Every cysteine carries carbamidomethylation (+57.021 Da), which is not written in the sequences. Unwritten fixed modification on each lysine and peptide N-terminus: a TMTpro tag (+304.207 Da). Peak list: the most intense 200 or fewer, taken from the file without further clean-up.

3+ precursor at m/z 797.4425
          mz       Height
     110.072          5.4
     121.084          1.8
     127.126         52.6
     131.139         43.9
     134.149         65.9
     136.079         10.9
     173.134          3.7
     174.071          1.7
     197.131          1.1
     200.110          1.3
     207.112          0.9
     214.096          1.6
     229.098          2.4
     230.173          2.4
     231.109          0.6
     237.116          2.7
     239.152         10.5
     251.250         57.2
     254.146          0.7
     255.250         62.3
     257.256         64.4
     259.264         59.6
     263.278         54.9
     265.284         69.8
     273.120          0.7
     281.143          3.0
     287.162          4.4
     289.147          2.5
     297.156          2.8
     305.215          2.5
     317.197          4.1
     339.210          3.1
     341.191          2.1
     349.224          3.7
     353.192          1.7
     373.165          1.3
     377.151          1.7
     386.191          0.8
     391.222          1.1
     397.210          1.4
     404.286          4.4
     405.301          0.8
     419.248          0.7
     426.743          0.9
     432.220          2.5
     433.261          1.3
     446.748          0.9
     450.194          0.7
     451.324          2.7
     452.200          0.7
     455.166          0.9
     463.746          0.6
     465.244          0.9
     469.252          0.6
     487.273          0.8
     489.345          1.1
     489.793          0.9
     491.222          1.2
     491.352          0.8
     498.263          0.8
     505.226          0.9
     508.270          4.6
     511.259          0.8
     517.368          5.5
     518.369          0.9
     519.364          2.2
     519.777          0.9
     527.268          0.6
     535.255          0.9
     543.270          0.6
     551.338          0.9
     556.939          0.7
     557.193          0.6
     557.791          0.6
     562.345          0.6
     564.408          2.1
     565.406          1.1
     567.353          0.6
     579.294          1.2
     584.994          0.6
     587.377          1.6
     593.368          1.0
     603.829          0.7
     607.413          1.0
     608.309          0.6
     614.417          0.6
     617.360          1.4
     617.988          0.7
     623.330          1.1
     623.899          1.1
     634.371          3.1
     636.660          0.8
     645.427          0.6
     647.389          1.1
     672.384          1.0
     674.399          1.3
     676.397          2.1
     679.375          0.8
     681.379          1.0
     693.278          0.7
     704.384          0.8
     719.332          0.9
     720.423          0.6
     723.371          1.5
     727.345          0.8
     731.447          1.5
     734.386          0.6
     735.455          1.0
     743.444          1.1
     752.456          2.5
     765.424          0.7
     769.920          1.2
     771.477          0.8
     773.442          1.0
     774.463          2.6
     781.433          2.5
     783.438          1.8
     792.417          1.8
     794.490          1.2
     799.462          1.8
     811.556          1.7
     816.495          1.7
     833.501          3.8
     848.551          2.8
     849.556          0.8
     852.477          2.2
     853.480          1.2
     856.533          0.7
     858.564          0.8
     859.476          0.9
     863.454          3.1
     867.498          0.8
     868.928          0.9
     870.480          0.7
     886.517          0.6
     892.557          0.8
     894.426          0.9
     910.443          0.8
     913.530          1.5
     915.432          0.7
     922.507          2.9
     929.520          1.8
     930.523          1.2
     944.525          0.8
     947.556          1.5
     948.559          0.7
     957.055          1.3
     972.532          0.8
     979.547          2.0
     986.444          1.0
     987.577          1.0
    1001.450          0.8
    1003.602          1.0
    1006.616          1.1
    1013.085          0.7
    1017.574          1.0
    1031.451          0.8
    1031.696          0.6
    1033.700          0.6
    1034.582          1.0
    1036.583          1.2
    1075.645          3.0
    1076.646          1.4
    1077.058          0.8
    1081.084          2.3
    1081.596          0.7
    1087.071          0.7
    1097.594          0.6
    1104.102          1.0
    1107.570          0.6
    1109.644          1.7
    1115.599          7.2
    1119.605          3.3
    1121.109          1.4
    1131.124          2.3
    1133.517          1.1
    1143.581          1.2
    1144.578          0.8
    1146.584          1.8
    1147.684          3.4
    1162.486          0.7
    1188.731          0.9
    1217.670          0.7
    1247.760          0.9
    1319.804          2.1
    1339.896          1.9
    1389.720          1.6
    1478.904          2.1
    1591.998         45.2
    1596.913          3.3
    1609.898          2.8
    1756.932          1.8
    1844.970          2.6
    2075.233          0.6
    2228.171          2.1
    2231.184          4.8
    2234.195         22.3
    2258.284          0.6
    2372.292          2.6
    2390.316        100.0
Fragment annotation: 607.413 (y2); 833.501 (y4); 947.556 (y5); 1034.582 (y6); 1147.684 (y7); 769.920 (y10^2); 1609.898 (y11); 1756.932 (y12); 922.507 (y13^2); 634.371 (b3); 781.433 (b4); 852.477 (b5); 816.495 (y4-17); 1017.574 (y6-17); 870.480 (y12-17^2); 2390.316 (prec); 305.215 (cleaved tag); 127.126 (reporter ion); 131.139 (reporter ion); 134.149 (reporter ion); 853.480 (b5 isotope); 948.559 (y5 isotope)
Peptide: EISFAYEVLSNPEKR
Estimated confidence: fairly confident, 90%
Other possibilities: none
Mods: only the fixed ones
Molecular formula: C96[13C]14H174N22[15N]4O32
Precursor error: -3.4 ppm
Explained intensity: 30%
Bonds covered: 9 of 14
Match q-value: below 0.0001
Order not fixed by the main ion series: E1-I2, Y6-V8, P12-E13, K14-R15

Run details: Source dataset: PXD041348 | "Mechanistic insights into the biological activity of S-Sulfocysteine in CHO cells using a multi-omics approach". This sample is of Cricetulus griseus origin. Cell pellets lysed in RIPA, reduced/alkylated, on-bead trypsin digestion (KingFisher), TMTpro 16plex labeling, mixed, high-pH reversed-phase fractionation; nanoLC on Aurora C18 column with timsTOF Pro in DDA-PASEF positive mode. Experimental condition: run type: fraction series; strain: CHO-K1 GS; material: cells; extract: tryptic peptides, high pH reversed-phase fraction; fraction: fraction 3. Protease: trypsin. Tandem mass spectra were obtained on timsTOF Pro.